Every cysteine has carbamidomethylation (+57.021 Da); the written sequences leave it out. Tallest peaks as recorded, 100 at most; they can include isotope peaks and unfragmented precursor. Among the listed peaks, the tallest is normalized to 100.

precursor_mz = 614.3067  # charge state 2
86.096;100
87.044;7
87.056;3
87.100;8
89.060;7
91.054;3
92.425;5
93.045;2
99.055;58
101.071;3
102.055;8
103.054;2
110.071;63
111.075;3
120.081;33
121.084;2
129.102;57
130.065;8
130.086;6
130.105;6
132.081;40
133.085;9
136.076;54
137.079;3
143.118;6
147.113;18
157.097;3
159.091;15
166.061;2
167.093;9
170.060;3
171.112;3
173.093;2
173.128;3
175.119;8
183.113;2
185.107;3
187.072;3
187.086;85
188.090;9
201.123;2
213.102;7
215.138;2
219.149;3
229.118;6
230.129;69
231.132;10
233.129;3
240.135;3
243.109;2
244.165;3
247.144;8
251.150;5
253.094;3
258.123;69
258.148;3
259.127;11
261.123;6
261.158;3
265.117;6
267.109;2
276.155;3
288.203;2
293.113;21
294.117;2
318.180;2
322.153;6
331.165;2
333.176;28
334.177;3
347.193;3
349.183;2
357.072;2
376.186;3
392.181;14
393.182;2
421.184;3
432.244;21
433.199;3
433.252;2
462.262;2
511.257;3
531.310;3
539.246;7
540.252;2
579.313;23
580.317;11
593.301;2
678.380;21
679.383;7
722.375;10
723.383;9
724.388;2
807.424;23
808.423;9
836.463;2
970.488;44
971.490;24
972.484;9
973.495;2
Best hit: AWYEVFVGEK (confident)
PTMs: none | Chemical formula: C60H82N12O16 | Cleavages seen: 8 of 9 | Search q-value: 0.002 | From protein: Isocitrate dehydrogenase [NADP] (icd, P56063) | Protein positions: 67-76 | Taxon: Helicobacter pylori | Cleavage: one end was not made by the enzyme | Residues whose order the peaks leave open: A1-W2
Peak identities: 102.055 = immonium E; 120.081 = immonium F; 121.084 = immonium F 13C; 129.102 = y1-H2O+; 130.086 = y1-NH3+; 130.105 = y1-H2O+ 13C; 136.076 = immonium Y; 137.079 = immonium Y 13C; 147.113 = y1+; 159.091 = immonium W; 230.129 = a2+; 231.132 = a2+ 13C; 258.123 = b2+; 258.148 = y2-H2O+; 259.127 = b2+ 13C; 276.155 = y2+; 333.176 = y3+; 334.177 = y3+ 13C; 376.186 = internal EVF; 392.181 = internal YEV; 393.182 = internal YEV 13C; 421.184 = b3+; 432.244 = y4+; 433.252 = y4+ 13C; 539.246 = internal YEVF; 540.252 = internal YEVF 13C; 579.313 = y5+; 580.317 = y5+ 13C; 678.380 = y6+; 679.383 = y6+ 13C; 807.424 = y7+; 808.423 = y7+ 13C; 970.488 = y8+; 971.490 = y8+ 13C; 972.484 = y8+ 13C2; 973.495 = y8+ 13C3

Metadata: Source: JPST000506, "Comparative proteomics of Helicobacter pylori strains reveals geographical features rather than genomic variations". The sample: organism: Helicobacter pylori. The protein sample was treated with trypsin for digestion.